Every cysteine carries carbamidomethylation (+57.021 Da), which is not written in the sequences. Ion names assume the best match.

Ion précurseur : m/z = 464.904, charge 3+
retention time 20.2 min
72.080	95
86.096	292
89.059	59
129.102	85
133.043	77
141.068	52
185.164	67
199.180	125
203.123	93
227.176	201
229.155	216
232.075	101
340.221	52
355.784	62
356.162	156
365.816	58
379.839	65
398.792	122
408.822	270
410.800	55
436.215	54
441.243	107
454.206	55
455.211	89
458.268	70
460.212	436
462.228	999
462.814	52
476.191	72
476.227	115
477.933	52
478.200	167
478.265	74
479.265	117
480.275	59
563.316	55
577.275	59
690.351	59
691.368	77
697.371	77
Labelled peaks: {"y5": 690.351, "b8++": 460.212, "imm(L/I)": 86.096}
Best candidate: SMQDKLESWLR
Certainty: 0.60
Alternative assignments: other 0.40

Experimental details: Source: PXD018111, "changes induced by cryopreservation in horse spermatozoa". This sample is of Equus caballus origin. Sample conditions: material: spermatozoa; method: UHPLC-Q-TOF MS/MS, positive mode. Peptides were generated by digestion with trypsin. The spectra were recorded with CID fragmentation.